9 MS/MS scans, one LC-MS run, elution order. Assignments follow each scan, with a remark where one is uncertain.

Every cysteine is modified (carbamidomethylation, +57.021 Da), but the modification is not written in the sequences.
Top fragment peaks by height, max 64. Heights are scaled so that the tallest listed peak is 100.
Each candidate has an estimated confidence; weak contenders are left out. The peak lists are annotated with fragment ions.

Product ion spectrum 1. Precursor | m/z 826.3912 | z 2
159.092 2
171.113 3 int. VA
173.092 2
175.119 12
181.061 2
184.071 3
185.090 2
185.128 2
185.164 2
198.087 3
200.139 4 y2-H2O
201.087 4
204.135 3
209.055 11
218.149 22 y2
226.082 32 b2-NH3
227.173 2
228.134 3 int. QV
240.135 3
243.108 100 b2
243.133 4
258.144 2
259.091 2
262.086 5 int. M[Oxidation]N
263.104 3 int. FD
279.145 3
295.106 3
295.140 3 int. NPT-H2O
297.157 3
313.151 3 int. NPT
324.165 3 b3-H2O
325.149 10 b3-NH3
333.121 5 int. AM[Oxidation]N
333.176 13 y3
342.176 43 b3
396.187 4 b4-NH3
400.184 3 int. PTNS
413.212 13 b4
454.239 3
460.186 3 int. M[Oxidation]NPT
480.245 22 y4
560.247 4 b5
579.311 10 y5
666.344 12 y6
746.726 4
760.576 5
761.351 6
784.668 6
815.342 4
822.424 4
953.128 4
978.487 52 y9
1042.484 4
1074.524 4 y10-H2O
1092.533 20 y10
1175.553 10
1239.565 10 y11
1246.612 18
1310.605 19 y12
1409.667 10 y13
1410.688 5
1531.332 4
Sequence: NQVAM[Oxidation]NPTNSVFDAK - 75%

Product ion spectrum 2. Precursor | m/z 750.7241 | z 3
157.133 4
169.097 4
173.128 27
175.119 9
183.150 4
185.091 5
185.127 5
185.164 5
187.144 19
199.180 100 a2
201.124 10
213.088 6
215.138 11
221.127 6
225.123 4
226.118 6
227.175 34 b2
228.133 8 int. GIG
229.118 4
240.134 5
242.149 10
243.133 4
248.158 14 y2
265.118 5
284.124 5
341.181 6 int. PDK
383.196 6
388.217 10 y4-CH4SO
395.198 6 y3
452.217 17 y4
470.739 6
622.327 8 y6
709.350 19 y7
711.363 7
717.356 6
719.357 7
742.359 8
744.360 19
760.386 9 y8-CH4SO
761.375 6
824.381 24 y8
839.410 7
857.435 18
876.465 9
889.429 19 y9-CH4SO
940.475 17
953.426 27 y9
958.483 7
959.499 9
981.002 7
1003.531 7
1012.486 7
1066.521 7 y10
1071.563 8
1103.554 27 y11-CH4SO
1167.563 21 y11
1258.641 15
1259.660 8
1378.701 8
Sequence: LIPDKANNTLTIEDSGIGM[Oxidation]TK isolated at M+3 - 80%; LIPDKANN[Deamidated]TLTIEDSGIGM[Oxidation]TK isolated at M+2 - 10%; LIPDKAN[Deamidated]NTLTIEDSGIGM[Oxidation]TK isolated at M+2 - 5%

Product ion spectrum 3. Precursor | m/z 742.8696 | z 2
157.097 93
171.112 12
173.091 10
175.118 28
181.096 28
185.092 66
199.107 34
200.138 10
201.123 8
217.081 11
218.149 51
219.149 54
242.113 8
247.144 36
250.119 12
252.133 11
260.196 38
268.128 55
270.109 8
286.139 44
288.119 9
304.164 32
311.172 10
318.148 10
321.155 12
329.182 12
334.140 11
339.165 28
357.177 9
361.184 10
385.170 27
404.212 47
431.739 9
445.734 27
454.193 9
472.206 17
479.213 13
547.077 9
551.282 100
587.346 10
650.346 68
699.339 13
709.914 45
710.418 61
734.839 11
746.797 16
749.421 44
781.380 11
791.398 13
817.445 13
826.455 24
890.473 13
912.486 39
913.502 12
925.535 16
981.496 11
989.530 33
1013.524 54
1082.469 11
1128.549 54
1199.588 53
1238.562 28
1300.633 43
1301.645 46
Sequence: none found

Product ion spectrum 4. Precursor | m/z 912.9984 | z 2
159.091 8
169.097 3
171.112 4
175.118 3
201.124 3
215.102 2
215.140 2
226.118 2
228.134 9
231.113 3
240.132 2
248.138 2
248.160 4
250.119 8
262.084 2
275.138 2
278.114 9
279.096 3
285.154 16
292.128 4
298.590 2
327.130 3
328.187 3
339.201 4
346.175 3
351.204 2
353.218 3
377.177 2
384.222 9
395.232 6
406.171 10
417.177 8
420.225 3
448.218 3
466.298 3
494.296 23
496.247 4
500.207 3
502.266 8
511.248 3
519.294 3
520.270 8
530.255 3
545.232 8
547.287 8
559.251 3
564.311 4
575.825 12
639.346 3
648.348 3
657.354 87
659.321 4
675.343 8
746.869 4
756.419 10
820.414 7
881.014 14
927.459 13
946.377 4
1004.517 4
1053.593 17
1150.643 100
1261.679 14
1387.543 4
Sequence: no peptide assigned

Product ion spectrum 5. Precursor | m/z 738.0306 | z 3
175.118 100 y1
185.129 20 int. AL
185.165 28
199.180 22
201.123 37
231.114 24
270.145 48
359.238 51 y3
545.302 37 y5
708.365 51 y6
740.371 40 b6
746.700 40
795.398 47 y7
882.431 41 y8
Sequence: EQHVFVILTDM[Oxidation]SSYADALR isolated at M+1 - 90%

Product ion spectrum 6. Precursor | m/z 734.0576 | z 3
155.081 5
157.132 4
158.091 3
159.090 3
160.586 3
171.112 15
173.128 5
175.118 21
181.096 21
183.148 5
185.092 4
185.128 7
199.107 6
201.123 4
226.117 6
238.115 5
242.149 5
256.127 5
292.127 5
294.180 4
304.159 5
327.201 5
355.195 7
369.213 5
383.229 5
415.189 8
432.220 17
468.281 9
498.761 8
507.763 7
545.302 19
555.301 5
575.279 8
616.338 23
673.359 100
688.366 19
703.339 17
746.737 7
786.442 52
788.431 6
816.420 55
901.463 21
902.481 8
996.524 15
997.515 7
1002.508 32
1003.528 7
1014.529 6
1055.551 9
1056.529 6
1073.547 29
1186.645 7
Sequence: none found

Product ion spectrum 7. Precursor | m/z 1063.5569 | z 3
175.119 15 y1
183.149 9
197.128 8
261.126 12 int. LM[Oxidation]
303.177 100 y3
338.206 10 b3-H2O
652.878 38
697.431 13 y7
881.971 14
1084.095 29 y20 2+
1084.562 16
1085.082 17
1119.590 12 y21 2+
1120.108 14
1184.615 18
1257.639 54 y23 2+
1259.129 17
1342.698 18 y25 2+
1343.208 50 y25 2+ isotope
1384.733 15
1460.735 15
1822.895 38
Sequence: ELLM[Oxidation]GIFEAGFERPSPIQEESIPIALAGR isolated at M+2 - 90%

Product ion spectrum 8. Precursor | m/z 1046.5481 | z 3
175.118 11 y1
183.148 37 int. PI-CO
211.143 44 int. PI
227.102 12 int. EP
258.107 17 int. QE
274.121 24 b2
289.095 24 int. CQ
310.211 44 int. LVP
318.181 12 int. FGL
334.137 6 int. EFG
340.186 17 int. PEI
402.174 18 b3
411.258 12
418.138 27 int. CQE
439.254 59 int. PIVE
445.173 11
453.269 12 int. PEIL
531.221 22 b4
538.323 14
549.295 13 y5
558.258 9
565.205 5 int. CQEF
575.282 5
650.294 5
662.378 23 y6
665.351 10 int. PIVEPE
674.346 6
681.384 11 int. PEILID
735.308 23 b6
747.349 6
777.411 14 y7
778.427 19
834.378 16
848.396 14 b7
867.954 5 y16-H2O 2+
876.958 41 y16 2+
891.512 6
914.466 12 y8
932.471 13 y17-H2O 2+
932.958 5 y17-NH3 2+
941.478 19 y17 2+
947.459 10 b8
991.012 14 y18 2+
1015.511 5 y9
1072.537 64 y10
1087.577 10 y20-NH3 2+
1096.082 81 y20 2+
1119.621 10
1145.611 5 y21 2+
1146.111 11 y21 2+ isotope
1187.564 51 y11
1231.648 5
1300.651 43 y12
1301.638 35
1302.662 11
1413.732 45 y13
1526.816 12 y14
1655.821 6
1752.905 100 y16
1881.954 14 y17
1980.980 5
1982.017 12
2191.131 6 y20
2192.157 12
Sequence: ICQEFGLVPIVEPEILIDGTHDITTTAR - 75%

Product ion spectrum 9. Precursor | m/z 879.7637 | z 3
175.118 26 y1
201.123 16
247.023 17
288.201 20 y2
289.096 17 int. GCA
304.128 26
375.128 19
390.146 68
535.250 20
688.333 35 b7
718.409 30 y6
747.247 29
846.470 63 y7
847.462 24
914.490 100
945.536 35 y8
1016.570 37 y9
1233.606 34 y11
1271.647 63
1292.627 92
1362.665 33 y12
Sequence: ITDGAMVVVDCIEGCAVQTETVLR isolated at M+1 - 90%

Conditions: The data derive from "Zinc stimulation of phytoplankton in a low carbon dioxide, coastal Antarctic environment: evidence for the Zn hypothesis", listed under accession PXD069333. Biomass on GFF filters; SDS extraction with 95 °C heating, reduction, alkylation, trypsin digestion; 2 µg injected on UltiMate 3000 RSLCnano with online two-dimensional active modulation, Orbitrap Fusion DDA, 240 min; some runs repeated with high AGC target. Cleaved with trypsin. Acquisition instrument: Orbitrap Fusion.